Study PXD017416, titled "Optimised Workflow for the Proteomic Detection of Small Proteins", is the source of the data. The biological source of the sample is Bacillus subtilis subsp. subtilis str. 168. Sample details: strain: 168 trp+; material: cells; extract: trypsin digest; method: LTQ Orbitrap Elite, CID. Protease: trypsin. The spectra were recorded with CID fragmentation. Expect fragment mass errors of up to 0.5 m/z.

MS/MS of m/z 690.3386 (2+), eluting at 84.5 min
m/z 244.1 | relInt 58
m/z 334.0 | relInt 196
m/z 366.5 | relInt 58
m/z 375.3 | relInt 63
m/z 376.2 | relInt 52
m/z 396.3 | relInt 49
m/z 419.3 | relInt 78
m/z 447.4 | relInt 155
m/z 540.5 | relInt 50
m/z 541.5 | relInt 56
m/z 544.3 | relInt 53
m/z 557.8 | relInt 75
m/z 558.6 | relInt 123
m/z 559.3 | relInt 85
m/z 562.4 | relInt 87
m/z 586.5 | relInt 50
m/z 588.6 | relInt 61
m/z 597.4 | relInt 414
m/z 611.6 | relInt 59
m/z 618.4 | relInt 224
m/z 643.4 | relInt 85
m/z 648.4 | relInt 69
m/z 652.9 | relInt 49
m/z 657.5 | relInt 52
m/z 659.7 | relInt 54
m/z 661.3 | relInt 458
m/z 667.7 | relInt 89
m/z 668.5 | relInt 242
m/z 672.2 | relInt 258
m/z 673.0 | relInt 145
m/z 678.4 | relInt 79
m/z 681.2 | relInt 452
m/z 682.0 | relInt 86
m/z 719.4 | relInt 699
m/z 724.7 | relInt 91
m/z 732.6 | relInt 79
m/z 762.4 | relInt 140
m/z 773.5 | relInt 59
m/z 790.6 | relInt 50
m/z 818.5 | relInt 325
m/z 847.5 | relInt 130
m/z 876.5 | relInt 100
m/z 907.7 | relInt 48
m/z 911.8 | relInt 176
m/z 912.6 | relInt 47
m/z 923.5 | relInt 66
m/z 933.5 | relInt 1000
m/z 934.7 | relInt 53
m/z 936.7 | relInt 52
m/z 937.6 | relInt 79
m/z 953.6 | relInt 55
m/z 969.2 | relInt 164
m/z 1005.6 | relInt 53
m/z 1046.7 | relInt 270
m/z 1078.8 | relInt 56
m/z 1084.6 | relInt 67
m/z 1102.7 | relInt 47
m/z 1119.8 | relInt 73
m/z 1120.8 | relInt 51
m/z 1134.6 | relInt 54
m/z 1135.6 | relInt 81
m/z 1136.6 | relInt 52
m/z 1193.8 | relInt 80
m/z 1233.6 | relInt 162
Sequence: GEFIDVTNEDLK
Confidence: 99%
Elemental formula: C60H94N14O23
Theoretical neutral mass: 1378.6616 Da
Precursor error: +0.7 ppm
Explained intensity: 57%
Backbone bonds with an ion: 9 of 11
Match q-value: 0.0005
Precursor neutral mass: 1378.663 Da
Peptide ends: one end was not made by the enzyme
Residues whose order the peaks leave open: G1-E2, D10-L11
Labelled peaks: 375.3 y3, 419.3 a4, 447.4 b4, 544.3 b5-H2O, 562.4 b5, 597.4 y10++, 618.4 y5, 643.4 b6-H2O, 661.3 b6, 681.2 precursor-H2O++, 719.4 y6, 762.4 b7, 818.5 y7, 876.5 b8, 933.5 y8, 934.7 y8 isotope, 1005.6 b9, 1046.7 y9, 1193.8 y10, 1233.6 b11